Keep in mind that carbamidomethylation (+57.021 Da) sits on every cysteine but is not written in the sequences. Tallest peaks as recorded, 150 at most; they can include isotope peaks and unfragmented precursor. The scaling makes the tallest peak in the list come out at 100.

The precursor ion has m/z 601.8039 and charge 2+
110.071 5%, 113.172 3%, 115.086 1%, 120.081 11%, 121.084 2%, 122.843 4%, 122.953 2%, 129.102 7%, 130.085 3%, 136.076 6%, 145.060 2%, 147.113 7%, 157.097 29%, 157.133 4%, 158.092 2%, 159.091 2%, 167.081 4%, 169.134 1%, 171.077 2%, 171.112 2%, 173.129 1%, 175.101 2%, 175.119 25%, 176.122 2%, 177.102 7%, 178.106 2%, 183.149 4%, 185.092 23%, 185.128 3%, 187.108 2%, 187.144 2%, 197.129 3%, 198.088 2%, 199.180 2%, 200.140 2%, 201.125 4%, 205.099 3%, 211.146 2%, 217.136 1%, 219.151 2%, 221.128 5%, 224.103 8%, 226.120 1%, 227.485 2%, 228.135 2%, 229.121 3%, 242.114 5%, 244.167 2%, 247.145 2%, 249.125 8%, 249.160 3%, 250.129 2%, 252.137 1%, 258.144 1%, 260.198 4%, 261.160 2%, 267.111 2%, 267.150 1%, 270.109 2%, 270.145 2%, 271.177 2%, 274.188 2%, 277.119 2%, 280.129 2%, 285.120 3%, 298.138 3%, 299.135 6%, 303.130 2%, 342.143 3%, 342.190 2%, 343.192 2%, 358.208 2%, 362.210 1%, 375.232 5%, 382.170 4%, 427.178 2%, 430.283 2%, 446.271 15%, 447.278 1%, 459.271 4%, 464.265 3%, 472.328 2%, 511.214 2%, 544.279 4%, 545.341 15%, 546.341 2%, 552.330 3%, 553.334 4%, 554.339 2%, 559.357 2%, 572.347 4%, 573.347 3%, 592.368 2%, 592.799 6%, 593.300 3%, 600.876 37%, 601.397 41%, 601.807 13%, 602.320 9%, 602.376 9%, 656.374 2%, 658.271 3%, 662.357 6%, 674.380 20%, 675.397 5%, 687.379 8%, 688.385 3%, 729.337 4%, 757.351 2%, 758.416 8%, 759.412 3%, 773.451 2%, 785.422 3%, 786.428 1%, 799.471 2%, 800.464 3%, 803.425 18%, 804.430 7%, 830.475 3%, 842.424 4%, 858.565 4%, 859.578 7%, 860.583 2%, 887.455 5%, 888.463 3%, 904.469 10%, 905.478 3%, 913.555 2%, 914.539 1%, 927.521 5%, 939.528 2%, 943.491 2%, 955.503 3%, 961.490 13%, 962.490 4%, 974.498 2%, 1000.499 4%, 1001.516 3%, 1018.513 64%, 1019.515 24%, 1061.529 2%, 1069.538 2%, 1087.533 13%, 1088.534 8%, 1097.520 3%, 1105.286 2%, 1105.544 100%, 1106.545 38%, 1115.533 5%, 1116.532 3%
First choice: PSGGTEEVATVR
Probability correct: 0.99
Modifications: none
Formula: C49H83N15O20
Calculated monoisotopic mass: 1201.5939 Da
Precursor mass error: -0.5 ppm
Explained intensity: 58%
Bond coverage: 11 of 11
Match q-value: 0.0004
Protein: Alpha-2-macroglobulin like 1 (A2ML1, F1MB32)
Species: Bos taurus
Neutral mass: 1201.593 Da
Identified fragments: y1 175.119 | y2 274.188 | y3 375.232 | y4 446.271 | y5 545.341 | y6 674.380 | y7 803.425 | y8 904.469 | y9 961.490 | y10 1018.513 | y11 1105.544 | b2 185.092 | b3 242.114 | b4 299.135 | b7 658.271 | y1-17 158.092 | y3-17 358.208 | y6-18 656.374 | y7-18 785.422 | y8-17 887.455 | y9-18 943.491 | y10-18 1000.499 | y11-18 1087.533 | y11-18^2 544.279 | b2-18 167.081 | b3-18 224.103 | b5-18 382.170 | b6-18 511.214 | a2 157.097 | p-18^2 592.799 | p^2 601.807 | internal SG 145.060 | internal VA 171.112 | internal TV-28 173.129 | internal TV 201.125 | internal SGGT 303.130 | y1 isotope 176.122 | y4 isotope 447.278 | y5 isotope 546.341 | p-18^2 isotope 593.300 | y7-18 isotope 786.428 | y7 isotope 804.430 | y8-17 isotope 888.463 | y8 isotope 905.478 | y9 isotope 962.490 | y10 isotope 1019.515 | y11-18 isotope 1088.534 | y11 isotope 1106.545

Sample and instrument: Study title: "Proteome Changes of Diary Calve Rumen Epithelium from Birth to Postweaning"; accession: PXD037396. Organism(s): Bos taurus. Sample conditions: strain: Holstein; material: rumen epithelium. The protein sample was treated with trypsin for digestion. MS2 spectra: HCD, acquired on Q Exactive HF.